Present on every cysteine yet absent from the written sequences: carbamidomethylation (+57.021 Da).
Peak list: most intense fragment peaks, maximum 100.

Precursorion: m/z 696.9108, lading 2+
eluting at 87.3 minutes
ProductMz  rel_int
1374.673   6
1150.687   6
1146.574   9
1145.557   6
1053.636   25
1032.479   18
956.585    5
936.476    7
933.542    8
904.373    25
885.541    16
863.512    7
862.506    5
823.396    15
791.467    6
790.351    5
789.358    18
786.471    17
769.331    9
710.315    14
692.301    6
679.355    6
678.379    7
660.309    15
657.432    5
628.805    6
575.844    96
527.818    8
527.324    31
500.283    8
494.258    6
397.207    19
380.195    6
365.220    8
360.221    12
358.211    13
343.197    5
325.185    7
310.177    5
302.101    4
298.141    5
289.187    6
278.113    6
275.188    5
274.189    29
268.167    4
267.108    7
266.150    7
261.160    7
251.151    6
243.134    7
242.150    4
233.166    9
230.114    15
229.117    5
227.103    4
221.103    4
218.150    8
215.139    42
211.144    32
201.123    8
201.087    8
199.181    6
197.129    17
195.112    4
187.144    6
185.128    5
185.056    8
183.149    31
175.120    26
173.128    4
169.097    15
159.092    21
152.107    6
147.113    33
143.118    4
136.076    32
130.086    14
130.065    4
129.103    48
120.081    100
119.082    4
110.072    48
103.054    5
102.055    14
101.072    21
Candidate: ELPPAVEALLAAAK
Probability correct: 99%
Close rivals: none
Mods: none; Molecular formula: C64H109N15O19; Monoisotopic mass: 1391.8024 Da; Precursor error: +3.3 ppm; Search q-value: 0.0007; Source protein: Major vault protein (DPMN_006608, A0A9D4MVN2); Protein positions: 419-432; Protein's organism: Dreissena polymorpha
Matched peaks: 147.113 y1 | 218.150 y2 | 289.187 y3 | 360.221 y4 | 657.432 y7 | 786.471 y8 | 885.541 y9 | 956.585 y10 | 1053.636 y11 | 527.324 y11 2+ | 1150.687 y12 | 575.844 y12 2+ | 243.134 b2 | 129.103 y1-H2O | 130.086 y1-NH3 | 201.123 y2-NH3 | 343.197 y4-NH3 | 102.055 a1 | 215.139 a2 | 266.150 int. PPA | 268.167 int. PAV | 365.220 int. PPAV | 397.207 int. PAVE | 494.258 int. PPAVE

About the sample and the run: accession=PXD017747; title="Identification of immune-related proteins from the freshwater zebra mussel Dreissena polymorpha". The sample derives from Dreissena polymorpha. Digest: trypsin. Note that the instrument was Q Exactive HF.